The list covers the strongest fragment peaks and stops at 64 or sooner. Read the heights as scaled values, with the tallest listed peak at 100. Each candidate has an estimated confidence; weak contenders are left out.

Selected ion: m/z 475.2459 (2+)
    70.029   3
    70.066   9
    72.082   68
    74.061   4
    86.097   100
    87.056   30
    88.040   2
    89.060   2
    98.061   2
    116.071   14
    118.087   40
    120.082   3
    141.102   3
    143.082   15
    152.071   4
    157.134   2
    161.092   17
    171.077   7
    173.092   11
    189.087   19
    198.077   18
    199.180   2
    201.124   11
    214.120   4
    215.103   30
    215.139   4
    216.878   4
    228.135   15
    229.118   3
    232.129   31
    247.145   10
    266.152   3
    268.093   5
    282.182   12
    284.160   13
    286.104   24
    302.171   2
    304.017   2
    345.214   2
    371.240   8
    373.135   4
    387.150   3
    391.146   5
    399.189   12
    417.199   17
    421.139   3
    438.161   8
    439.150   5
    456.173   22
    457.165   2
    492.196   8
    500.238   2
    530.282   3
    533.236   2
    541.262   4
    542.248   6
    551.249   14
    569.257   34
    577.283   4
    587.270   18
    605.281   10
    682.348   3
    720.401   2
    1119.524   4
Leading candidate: STDSTLLNV
ID confidence: high, 99%
Competing matches: none close
Modified residues: none | Precursor mass error: +0.9 ppm | Share of listed intensity explained: 64% | Backbone bonds with an ion: 6 of 8 | Protein match: Zinc finger SWIM domain-containing protein 5 (ZSWIM5, Q9P217) | Residues: 856-864 | Organism: Homo sapiens | Measured neutral mass: 948.477 Da | Stretches of unproven order: S1-T2, D3-S4
Peaks accounted for: 118.087 y1, 232.129 y2, 345.214 y3, 189.087 b2, 391.146 b4, 492.196 b5, 605.281 b6, 214.120 y2-H2O, 215.103 y2-NH3, 171.077 b2-H2O, 286.104 b3-H2O, 373.135 b4-H2O, 587.270 b6-H2O, 161.092 a2, 577.283 a6, 215.139 int(TL), 228.135 int(LN), 284.160 int(STL-H2O), 302.171 int(STL), 417.199 int(DSTL), 72.082 immonium V, 74.061 immonium T, 86.097 immonium L/I, 87.056 immonium N, 88.040 immonium D

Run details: Derived from Homo sapiens. The sample: extract: MHC class I immunoprecipitated peptides. The peptides were analyzed without enzymatic digestion. Acquisition was done on orbitrap.